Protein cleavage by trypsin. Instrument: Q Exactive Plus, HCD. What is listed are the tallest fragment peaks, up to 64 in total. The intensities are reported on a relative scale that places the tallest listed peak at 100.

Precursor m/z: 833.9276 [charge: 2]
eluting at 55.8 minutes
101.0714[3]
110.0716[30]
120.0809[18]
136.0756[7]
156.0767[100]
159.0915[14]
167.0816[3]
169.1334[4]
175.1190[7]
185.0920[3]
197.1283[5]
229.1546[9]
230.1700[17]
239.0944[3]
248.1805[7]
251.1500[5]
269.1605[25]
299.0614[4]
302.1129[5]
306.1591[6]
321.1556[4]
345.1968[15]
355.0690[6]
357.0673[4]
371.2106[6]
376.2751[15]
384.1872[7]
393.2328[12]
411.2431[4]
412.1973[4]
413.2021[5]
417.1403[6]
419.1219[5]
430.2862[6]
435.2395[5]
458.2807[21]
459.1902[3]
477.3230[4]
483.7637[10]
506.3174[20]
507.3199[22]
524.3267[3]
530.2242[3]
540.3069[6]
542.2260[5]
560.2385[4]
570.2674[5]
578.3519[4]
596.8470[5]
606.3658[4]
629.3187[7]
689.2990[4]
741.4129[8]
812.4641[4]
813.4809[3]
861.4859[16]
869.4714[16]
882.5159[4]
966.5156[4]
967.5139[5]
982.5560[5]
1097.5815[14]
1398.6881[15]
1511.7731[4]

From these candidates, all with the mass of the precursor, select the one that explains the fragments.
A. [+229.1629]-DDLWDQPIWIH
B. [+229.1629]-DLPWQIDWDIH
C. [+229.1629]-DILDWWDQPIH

B, that is, [+229.1629]-DLPWQIDWDIH.

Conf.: 99%
Marked peaks: 101.0714 = immonium Q, 110.0716 = immonium H, 156.0767 = y1, 159.0915 = immonium W, 230.1700 = intact tag, 251.1500 = y2-H2O, 269.1605 = y2, 302.1129 = int. DW, 345.1968 = b1, 384.1872 = y3, 412.1973 = int. PWQ, 417.1403 = int. DWD, 430.2862 = a2, 458.2807 = b2, 530.2242 = int. IDWD, 570.2674 = y4, 741.4129 = b4, 869.4714 = b5, 982.5560 = b6, 1097.5815 = b7, 1398.6881 = b9, 1511.7731 = b10